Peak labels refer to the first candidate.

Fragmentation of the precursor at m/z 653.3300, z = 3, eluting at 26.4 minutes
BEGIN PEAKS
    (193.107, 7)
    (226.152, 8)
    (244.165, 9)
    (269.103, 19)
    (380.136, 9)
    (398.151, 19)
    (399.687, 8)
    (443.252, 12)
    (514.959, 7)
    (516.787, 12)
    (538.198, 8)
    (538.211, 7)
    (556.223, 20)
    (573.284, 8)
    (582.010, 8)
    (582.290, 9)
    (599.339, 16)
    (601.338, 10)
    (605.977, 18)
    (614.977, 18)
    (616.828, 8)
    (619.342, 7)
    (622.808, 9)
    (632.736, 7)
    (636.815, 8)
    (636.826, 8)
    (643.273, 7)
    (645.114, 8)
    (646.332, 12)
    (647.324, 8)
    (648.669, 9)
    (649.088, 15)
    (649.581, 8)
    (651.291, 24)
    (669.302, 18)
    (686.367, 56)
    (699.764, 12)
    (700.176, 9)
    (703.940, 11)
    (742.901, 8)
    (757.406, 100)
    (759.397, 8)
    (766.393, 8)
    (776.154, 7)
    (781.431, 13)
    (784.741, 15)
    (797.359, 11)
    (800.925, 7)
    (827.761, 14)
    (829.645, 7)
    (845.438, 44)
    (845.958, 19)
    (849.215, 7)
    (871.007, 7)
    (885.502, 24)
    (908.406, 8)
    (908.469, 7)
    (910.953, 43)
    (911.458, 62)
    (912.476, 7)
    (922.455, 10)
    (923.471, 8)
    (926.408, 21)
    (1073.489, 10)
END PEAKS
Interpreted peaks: 599.339 y5, 686.367 y6, 757.406 y7, 885.502 y8, 443.252 y8(2+), 516.787 y9(2+), 845.438 y15(2+), 910.953 y16(2+), 269.103 b2, 398.151 b3, 556.223 b5, 669.302 b6, 797.359 b7, 926.408 b8, 1073.489 b9, 636.815 b11(2+), 636.826 y11-NH3(2+), 380.136 b3-H2O, 538.211 b5-H2O, 651.291 b6-H2O, 908.406 b8-H2O, 647.324 precursor-H2O(3+), 911.458 y16(2+)+i
Call: HMEASLQEFKASPRMVP
Confidence: 99%
Close rivals: n/a
Elemental formula: C85H136N24O25S2 | Error: +6.7 ppm | Explained intensity: 58% | Cleavages seen: 11 of 16 | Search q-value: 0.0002 | Protein: Insulin-like growth factor-binding protein 5 (Igfbp5, Q07079) | Neutral mass: 1956.968 Da | Stretches of unproven order: A4-S5, P13-P17

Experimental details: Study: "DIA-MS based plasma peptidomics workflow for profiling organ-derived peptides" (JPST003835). Material from Mus musculus was analysed. Sample details: material: cerebellum; extract: endogenous peptide extract. Prep note: protease digestion skipped. The spectra were recorded on timsTOF HT.